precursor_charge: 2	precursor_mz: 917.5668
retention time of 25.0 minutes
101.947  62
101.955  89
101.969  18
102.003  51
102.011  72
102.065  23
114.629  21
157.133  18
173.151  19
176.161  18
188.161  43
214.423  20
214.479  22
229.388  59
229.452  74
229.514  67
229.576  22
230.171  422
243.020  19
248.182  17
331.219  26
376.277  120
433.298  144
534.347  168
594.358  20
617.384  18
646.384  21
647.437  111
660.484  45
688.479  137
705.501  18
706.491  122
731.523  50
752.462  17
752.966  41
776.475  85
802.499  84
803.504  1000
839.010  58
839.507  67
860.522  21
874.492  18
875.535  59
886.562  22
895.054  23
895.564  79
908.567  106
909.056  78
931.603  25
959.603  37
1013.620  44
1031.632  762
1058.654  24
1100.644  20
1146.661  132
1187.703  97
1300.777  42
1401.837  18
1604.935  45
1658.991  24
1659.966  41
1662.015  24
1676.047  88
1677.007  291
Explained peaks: 376.277 y(1) | 433.298 y(2) | 534.347 y(3) | 647.437 y(4) | 776.475 y(5) | 875.535 y(6) | 1031.632 y(8) | 1146.661 y(9) | 752.462 y(10)^2 | 331.219 b(1) | 688.479 b(2) | 803.504 b(3) | 860.522 b(4) | 959.603 b(5) | 1058.654 b(6) | 1187.703 b(7) | 594.358 b(7)^2 | 1300.777 b(8) | 1401.837 b(9) | 1013.620 y(8)-H2O | 660.484 a(2) | 931.603 a(5) | 908.567 precursor-H2O^2 | 909.056 precursor-NH3^2 | 230.171 tag ion
Putative peptide: (+229.16)-TK(+229.16)DGVVEITGK(+229.16)
Chance of being right: 0.99
Formula: C73[13C]12H147N16[15N]3O24; Precursor mass error: +0.6 ppm; Matched intensity: 66%; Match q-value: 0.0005; Neutral mass: 1833.119 Da

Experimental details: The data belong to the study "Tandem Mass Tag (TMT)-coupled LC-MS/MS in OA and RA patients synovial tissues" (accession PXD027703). Biological source: Homo sapiens. Recorded for this sample: run type: fraction series; material: synovial tissue; mixed groups: rheumatoid arthritis pools and osteoarthritis pools; extract: high pH reversed-phase peptide fraction. Cleaved with trypsin. Acquisition: HCD on Q Exactive.